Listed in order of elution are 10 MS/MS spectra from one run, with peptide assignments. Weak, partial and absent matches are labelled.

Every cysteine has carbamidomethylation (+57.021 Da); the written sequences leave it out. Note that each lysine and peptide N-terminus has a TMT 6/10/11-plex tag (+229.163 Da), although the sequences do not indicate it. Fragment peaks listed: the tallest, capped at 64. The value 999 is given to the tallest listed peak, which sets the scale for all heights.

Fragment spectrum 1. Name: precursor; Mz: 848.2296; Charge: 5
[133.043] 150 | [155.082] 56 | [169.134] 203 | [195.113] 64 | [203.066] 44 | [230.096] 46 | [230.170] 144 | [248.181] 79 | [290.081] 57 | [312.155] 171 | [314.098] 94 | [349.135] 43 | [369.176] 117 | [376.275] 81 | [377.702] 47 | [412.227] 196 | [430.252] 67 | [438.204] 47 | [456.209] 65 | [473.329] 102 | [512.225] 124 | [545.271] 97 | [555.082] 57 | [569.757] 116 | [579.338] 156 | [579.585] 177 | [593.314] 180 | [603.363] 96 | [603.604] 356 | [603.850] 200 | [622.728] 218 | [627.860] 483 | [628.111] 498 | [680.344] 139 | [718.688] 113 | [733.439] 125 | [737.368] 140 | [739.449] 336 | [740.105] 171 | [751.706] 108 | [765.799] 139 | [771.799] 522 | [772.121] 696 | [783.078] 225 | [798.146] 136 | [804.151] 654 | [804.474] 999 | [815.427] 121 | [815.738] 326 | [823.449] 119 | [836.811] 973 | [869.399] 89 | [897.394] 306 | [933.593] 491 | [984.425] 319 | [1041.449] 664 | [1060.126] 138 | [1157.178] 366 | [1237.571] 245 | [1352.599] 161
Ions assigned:
| m/z | ion |
|---|---|
| 376.28 | y1 |
| 933.59 | y10^2+ |
| 622.73 | y10^3+ |
| 836.81 | y16^3+ |
| 430.25 | b2 |
| 593.31 | b3 |
| 680.34 | b4 |
| 737.37 | b5 |
| 897.39 | b6 |
| 984.43 | b7 |
| 1041.45 | b8 |
| 1237.57 | b10 |
| 1352.60 | b11 |
| 869.40 | a6 |
| 155.08 | int GP |
| 195.11 | int PP |
| 203.07 | int DS |
| 290.08 | int EC |
| 312.16 | int PVD |
| 369.18 | int GPVD |
| 133.04 | immonium C(cam) |
| 230.17 | cleaved tag |
Best hit: EAYSGCSGPVDSECPPPPSS(ph)PVHKAELEKK picked at isotope +1
Match confidence: 75%
Not ruled out: EAYSGCSGPVDSECPPPPS(ph)SPVHKAELEKK picked at isotope +1 (20%)
Positional isomers that this scan does not fully resolve.
Source protein: Actin filament-associated protein 1 (AFAP1, Q8N556) | Position in protein: 246-275 | Observed mass: 4236.112 Da (M+1 peak)

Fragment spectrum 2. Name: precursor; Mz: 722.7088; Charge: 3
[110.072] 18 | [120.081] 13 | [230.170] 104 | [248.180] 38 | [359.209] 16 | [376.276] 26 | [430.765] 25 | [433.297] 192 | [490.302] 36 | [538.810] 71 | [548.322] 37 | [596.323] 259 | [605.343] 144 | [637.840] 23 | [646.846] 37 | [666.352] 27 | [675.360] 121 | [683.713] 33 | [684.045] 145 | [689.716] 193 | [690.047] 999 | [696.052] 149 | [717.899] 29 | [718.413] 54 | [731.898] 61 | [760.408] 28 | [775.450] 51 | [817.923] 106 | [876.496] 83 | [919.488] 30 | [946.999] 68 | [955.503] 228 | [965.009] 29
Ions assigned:
| m/z | ion |
|---|---|
| 376.28 | y1 |
| 433.30 | y2 |
| 548.32 | y3 |
| 605.34 | y4 |
| 775.45 | y6 |
| 876.50 | y7 |
| 359.21 | b1 |
| 430.77 | b4^2+ |
| 538.81 | b6-H3PO4^2+ |
| 596.32 | b7-H3PO4^2+ |
| 646.85 | b8-H3PO4^2+ |
| 675.36 | b9-H3PO4^2+ |
| 731.90 | b10-H3PO4^2+ |
| 760.41 | b11-H3PO4^2+ |
| 817.92 | b12-H3PO4^2+ |
| 689.72 | prec-H3PO4^3+ |
| 120.08 | immonium F |
| 230.17 | cleaved tag |
| 690.05 | prec-H3PO4^3+ isotope |
Best hit: EKGSFS(ph)DTGLGDGK picked at isotope +1
Match confidence: 90%
Not ruled out: EKGS(ph)FSDTGLGDGK picked at isotope +1 (10%)
Positional isomers that this scan does not fully resolve.
Formula: C82[13C]12H153N19[15N]3O33P | Source protein: Thyroid hormone receptor-associated protein 3 (THRAP3, Q9Y2W1) | Position in protein: 374-387 | Observed mass: 2165.105 Da (M+1 peak)

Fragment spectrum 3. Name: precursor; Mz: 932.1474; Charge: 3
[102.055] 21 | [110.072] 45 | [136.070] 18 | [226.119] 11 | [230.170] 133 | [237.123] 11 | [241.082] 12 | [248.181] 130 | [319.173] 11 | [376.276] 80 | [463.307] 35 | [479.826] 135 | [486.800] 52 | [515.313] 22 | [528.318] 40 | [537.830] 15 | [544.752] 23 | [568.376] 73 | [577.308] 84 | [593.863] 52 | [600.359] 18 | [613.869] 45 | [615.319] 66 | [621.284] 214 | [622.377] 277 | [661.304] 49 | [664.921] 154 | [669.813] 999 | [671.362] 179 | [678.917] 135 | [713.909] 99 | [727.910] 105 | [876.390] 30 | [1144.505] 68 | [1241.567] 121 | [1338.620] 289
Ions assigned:
| m/z | ion |
|---|---|
| 319.17 | y3 |
| 615.32 | y6 |
| 876.39 | y8 |
| 1144.51 | y11 |
| 1241.57 | y12 |
| 621.28 | y12^2+ |
| 1338.62 | y13 |
| 669.81 | y13^2+ |
| 671.36 | b10^2+ |
| 727.91 | b11^2+ |
| 661.30 | y13-NH3^2+ |
| 568.38 | b3-H3PO4 |
| 486.80 | b7-H3PO4^2+ |
| 577.31 | b8-H2O^2+ |
| 593.86 | b9-H3PO4^2+ |
| 622.38 | b10-H3PO4^2+ |
| 678.92 | b11-H3PO4^2+ |
| 110.07 | immonium H |
| 230.17 | cleaved tag |
Best hit: RLS(ph)GPLHTLGIPPGPNCTPAQGSR picked at isotope +2
Match confidence: 90%
Formula: C114[13C]4H196N36[15N]O37PS | Source protein: Kinesin-like protein KIF18B (KIF18B, Q86Y91) | Position in protein: 599-622 | Observed mass: 2793.420 Da (M+2 peak)

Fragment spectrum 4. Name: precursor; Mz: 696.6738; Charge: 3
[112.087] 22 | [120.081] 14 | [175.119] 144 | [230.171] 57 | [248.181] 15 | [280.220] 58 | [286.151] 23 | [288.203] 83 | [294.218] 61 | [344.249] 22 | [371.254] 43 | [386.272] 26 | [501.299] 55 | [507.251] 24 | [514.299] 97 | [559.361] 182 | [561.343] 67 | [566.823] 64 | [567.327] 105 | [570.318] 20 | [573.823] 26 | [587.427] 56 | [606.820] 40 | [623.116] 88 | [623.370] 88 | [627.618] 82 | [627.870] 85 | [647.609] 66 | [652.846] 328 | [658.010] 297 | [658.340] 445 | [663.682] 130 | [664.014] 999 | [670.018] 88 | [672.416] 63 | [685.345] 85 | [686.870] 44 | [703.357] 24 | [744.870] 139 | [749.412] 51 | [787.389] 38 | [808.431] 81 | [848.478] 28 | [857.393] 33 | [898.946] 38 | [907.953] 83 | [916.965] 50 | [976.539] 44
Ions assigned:
| m/z | ion |
|---|---|
| 175.12 | y1 |
| 749.41 | y5 |
| 848.48 | y6 |
| 976.54 | y7 |
| 566.82 | y8^2+ |
| 652.85 | y10^2+ |
| 386.27 | b1 |
| 501.30 | b2 |
| 286.15 | y2-NH3 |
| 744.87 | y12-H3PO4^2+ |
| 570.32 | b3-H3PO4 |
| 685.35 | b4-H3PO4 |
| 857.39 | b6-H3PO4 |
| 507.25 | b7-H3PO4^2+ |
| 787.39 | b11-H3PO4^2+ |
| 907.95 | b13-H3PO4^2+ |
| 663.68 | prec-H3PO4^3+ |
| 112.09 | immonium R-NH3 |
| 120.08 | immonium F |
| 230.17 | cleaved tag |
| 567.33 | y8^2+ isotope |
| 664.01 | prec-H3PO4^3+ isotope |
Best hit: RDS(ph)DGDRQVWFLQR picked at isotope +1
Match confidence: 99%
Formula: C84[13C]4H137N27[15N]O29P | Source protein: von Willebrand factor A domain-containing protein 5B2 (VWA5B2, Q8N398) | Position in protein: 308-321 | Observed mass: 2087.000 Da (M+1 peak)

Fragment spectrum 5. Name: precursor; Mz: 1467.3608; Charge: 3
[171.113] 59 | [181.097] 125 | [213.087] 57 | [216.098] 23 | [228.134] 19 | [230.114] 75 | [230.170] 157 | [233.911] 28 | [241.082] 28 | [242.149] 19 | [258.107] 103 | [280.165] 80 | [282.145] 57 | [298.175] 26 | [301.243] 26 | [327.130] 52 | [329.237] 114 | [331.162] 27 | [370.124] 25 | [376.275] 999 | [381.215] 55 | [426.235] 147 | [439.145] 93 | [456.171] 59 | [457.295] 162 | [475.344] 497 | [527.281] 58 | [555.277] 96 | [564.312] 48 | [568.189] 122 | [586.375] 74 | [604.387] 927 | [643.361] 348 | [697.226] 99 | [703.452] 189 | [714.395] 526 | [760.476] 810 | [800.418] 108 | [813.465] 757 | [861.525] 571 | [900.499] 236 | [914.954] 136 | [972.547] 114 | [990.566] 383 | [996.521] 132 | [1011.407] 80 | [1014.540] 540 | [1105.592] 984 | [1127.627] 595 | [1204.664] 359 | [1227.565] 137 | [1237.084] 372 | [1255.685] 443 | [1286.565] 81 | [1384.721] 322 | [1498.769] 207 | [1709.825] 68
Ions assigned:
| m/z | ion |
|---|---|
| 376.28 | y1 |
| 475.34 | y2 |
| 604.39 | y3 |
| 703.45 | y4 |
| 760.48 | y5 |
| 861.53 | y6 |
| 990.57 | y7 |
| 1105.59 | y8 |
| 1204.66 | y9 |
| 329.24 | b1 |
| 457.30 | b2 |
| 643.36 | b4 |
| 714.40 | b5 |
| 813.47 | b6 |
| 900.50 | b7 |
| 1014.54 | b8 |
| 1127.63 | b9 |
| 1255.69 | b10 |
| 1384.72 | b11 |
| 1498.77 | b12 |
| 586.38 | y3-H2O |
| 972.55 | y7-H2O |
| 1237.08 | y20-H3PO4^2+ |
| 996.52 | b8-H2O |
| 301.24 | a1 |
| 171.11 | int AV |
| 216.10 | int NT |
| 228.13 | int NI |
| 230.11 | int TQ |
| 242.15 | int IQ |
| 258.11 | int QE |
| 280.17 | int PTV-H2O |
| 298.18 | int PTV |
| 331.16 | int TQT |
| 426.24 | int PTVQ |
| 555.28 | int PTVQE |
| 230.17 | cleaved tag |
Best hit: VQGEAVSNIQENTQTPTVQEES(ph)EEEEVDETGVEVK picked at isotope +1
Match confidence: 70%
Not ruled out: VQGEAVSNIQENTQTPT(ph)VQEESEEEEVDETGVEVK picked at isotope +1 (25%)
Positional isomers that this scan does not fully resolve.
Source protein: Nascent polypeptide-associated complex subunit alpha (NACA, Q13765) | Position in protein: 145-179 | Observed mass: 4399.061 Da (M+1 peak)

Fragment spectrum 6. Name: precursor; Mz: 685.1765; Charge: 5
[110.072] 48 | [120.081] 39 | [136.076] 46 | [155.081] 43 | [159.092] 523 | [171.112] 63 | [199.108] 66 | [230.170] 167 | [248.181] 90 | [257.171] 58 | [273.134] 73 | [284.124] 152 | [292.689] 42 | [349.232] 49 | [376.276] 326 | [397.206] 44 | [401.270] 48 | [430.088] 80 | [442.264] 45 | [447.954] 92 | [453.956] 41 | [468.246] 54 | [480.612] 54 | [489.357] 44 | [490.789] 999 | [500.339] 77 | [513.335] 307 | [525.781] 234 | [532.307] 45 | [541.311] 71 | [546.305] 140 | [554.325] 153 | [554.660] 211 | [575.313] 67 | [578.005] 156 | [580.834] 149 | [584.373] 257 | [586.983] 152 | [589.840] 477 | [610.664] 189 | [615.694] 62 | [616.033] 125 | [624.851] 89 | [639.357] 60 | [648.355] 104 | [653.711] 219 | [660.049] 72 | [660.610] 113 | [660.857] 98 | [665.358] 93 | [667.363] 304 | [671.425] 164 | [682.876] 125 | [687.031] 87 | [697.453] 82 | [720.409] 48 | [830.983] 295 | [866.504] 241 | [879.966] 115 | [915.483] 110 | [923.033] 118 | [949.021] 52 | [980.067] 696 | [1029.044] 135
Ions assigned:
| m/z | ion |
|---|---|
| 376.28 | y1 |
| 513.34 | y2 |
| 257.17 | y2^2+ |
| 584.37 | y3 |
| 292.69 | y3^2+ |
| 697.45 | y4 |
| 349.23 | y4^2+ |
| 442.26 | y6^2+ |
| 490.79 | y7^2+ |
| 541.31 | y8^2+ |
| 589.84 | y9^2+ |
| 682.88 | y10^2+ |
| 720.41 | b7^2+ |
| 480.61 | b7^3+ |
| 879.97 | b10^2+ |
| 586.98 | b10^3+ |
| 915.48 | b11^2+ |
| 610.66 | b11^3+ |
| 648.36 | b12^3+ |
| 1029.04 | b13^2+ |
| 866.50 | y6-NH3 |
| 532.31 | y8-H2O^2+ |
| 580.83 | y9-H2O^2+ |
| 671.43 | b7-H3PO4^2+ |
| 830.98 | b10-H3PO4^2+ |
| 923.03 | b12-H3PO4^2+ |
| 980.07 | b13-H3PO4^2+ |
| 155.08 | int PG |
| 171.11 | int PT-CO |
| 199.11 | int PT |
| 284.12 | int PGE |
| 397.21 | int PGEI |
| 468.25 | int PGEIA |
| 110.07 | immonium H |
| 120.08 | immonium F |
| 159.09 | immonium W |
| 230.17 | cleaved tag |
Best hit: KGS(ph)KVGDFGDAINWPTPGEIAHK picked at isotope +1
Match confidence: 99%
Formula: C141[13C]16H247N34[15N]4O44P | Source protein: La-related protein 1 (LARP1, Q6PKG0) | Position in protein: 163-185 | Observed mass: 3420.846 Da (M+1 peak)

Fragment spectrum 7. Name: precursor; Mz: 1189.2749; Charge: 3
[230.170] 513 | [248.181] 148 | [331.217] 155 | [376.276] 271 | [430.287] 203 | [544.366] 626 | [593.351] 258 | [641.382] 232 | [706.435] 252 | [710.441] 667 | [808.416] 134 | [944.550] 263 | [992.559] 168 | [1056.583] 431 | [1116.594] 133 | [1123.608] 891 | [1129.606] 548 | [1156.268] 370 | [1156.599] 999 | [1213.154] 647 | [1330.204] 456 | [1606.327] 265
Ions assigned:
| m/z | ion |
|---|---|
| 376.28 | y1 |
| 544.37 | y3 |
| 808.42 | y5 |
| 331.22 | b1 |
| 430.29 | b2 |
| 593.35 | b3 |
| 706.44 | b4 |
| 992.56 | b7 |
| 1056.58 | b16^2+ |
| 710.44 | y5-H3PO4 |
| 944.55 | y7-H3PO4 |
| 1213.15 | b19-H3PO4^2+ |
| 1330.20 | b21-H3PO4^2+ |
| 230.17 | cleaved tag |
Best hit: TVYLQSALSSSTSAEKFPS(ph)PHPS(ph)PAK picked at isotope +1
Match confidence: 80%
Observed mass: 3564.803 Da (M+1 peak)

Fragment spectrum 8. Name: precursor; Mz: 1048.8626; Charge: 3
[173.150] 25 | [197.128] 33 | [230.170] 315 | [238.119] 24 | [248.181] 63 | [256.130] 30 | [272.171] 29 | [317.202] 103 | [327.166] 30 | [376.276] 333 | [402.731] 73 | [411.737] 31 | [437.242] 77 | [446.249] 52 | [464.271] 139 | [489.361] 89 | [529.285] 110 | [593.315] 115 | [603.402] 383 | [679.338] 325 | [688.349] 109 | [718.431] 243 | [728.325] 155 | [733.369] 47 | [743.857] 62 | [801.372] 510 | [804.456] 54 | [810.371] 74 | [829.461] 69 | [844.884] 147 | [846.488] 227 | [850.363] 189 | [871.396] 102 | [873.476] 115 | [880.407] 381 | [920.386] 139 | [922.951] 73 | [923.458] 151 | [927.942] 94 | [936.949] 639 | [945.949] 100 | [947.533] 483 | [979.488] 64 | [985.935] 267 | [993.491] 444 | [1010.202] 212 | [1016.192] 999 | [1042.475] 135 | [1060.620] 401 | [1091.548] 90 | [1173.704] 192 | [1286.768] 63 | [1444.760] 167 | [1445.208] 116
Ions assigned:
| m/z | ion |
|---|---|
| 376.28 | y1 |
| 489.36 | y2 |
| 603.40 | y3 |
| 718.43 | y4 |
| 846.49 | y5 |
| 947.53 | y6 |
| 1060.62 | y7 |
| 1173.70 | y8 |
| 317.20 | b1 |
| 464.27 | b2 |
| 804.46 | b5 |
| 402.73 | b5^2+ |
| 728.33 | b11^2+ |
| 850.36 | b13^2+ |
| 985.94 | b16^2+ |
| 1042.48 | b17^2+ |
| 829.46 | y5-NH3 |
| 873.48 | b6-H3PO4 |
| 437.24 | b6-H3PO4^2+ |
| 529.29 | b8-H3PO4^2+ |
| 593.32 | b9-H3PO4^2+ |
| 679.34 | b11-H3PO4^2+ |
| 743.86 | b12-H3PO4^2+ |
| 801.37 | b13-H3PO4^2+ |
| 844.88 | b14-H3PO4^2+ |
| 880.41 | b15-H3PO4^2+ |
| 920.39 | b15-H2O^2+ |
| 936.95 | b16-H3PO4^2+ |
| 993.49 | b17-H3PO4^2+ |
| 230.17 | cleaved tag |
Best hit: SFPSRS(ph)PSQGDEDSALILTQDNLK picked at isotope +1
Match confidence: 90%
Not ruled out: SFPSRSPS(ph)QGDEDSALILTQDNLK picked at isotope +1 (5%)
Positional isomers that this scan does not fully resolve.
Formula: C126[13C]8H218N33[15N]2O49P | Source protein: Phosphatidylinositol-3-phosphate phosphatase MTMR7 (MTMR7, Q9Y216) | Position in protein: 588-611 | Observed mass: 3143.566 Da (M+1 peak)

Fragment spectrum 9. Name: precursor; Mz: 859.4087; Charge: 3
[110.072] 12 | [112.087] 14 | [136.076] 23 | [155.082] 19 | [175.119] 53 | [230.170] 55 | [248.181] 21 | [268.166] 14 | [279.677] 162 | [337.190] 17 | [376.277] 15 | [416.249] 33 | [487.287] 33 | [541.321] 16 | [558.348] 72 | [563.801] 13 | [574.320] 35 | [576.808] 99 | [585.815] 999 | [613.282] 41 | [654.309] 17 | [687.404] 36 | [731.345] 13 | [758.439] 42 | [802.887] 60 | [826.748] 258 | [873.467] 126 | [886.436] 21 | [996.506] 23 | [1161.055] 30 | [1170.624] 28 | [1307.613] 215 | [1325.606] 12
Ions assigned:
| m/z | ion |
|---|---|
| 175.12 | y1 |
| 558.35 | y5 |
| 279.68 | y5^2+ |
| 337.19 | y6^2+ |
| 1170.62 | y11 |
| 585.82 | y11^2+ |
| 416.25 | b1 |
| 487.29 | b2 |
| 574.32 | b3 |
| 687.40 | b4 |
| 758.44 | b5 |
| 873.47 | b6 |
| 541.32 | y5-NH3 |
| 886.44 | y8-NH3 |
| 576.81 | y11-H2O^2+ |
| 802.89 | y15-H3PO4^2+ |
| 1307.61 | b10-H3PO4 |
| 155.08 | int PG |
| 268.17 | int PGL |
| 613.28 | int PGLTED |
| 112.09 | immonium R-NH3 |
| 136.08 | immonium Y |
| 230.17 | cleaved tag |
Best hit: WASLADS(ph)YSDPGLTEDGLGRR picked at isotope +1
Match confidence: 55%
Not ruled out: WASLADSYS(ph)DPGLTEDGLGRR picked at isotope +1 (45%)
Positional isomers that this scan does not fully resolve.
Source protein: Centrosomal protein of 170 kDa protein B (CEP170B, Q9Y4F5) | Position in protein: 665-685 | Observed mass: 2575.204 Da (M+1 peak)

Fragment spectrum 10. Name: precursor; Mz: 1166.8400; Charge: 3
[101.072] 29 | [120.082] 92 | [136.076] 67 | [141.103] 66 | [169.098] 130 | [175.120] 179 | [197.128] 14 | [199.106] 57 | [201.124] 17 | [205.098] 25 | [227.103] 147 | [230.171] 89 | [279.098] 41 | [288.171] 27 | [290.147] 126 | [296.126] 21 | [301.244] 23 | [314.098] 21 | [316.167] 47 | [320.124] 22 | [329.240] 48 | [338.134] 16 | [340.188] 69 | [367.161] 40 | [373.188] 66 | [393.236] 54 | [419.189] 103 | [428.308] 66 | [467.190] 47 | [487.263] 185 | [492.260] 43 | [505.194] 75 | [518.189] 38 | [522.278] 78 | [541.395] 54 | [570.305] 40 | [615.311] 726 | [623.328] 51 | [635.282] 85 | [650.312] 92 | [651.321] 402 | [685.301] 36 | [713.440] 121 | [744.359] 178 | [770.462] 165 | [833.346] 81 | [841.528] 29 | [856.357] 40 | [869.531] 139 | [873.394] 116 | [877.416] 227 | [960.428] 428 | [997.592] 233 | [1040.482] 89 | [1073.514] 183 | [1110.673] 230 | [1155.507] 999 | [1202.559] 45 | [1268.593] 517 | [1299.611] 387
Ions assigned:
| m/z | ion |
|---|---|
| 175.12 | y1 |
| 290.15 | y2 |
| 419.19 | y3 |
| 615.31 | y5 |
| 744.36 | y6 |
| 873.39 | y7 |
| 960.43 | y8 |
| 1073.51 | y9 |
| 1202.56 | y10 |
| 1299.61 | y11 |
| 650.31 | y11^2+ |
| 393.24 | b1 |
| 522.28 | b2 |
| 651.32 | b3 |
| 877.42 | b5 |
| 1040.48 | b6 |
| 1155.51 | b7 |
| 1268.59 | b8 |
| 623.33 | a3 |
| 141.10 | int PA-CO |
| 169.10 | int PA |
| 197.13 | int PV |
| 201.12 | int LS |
| 205.10 | int FG |
| 227.10 | int EP |
| 279.10 | int YD |
| 316.17 | int PAF |
| 320.12 | int GFD |
| 340.19 | int PEL |
| 373.19 | int PAFG |
| 467.19 | int FGFD |
| 505.19 | int PEYD |
| 635.28 | int PAFGFD |
| 120.08 | immonium F |
| 136.08 | immonium Y |
| 230.17 | cleaved tag |
Best hit: YEEPEYDIPAFGFDS(ph)EPELSEEPVEDR picked at isotope +1
Match confidence: 99%
Formula: C150[13C]4H219N31[15N]O59P | Source protein: SH3 and PX domain-containing protein 2A (SH3PXD2A, Q5TCZ1) | Position in protein: 553-579 | Observed mass: 3497.498 Da (M+1 peak)

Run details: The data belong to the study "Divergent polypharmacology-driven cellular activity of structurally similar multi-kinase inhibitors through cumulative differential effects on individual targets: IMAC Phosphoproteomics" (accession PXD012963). The biological source of the sample is Homo sapiens. Recorded for this sample: strain: NCI-H1155; material: cells; health: lung cancer cell line; dose: 1 µM; time: 3 h; extract: IMAC phosphopeptide enrichment; tmt channels: DMSO vehicle, foretinib, cabozantinib (duplicates each). Protein digestion was performed with trypsin. Instrument | Q Exactive.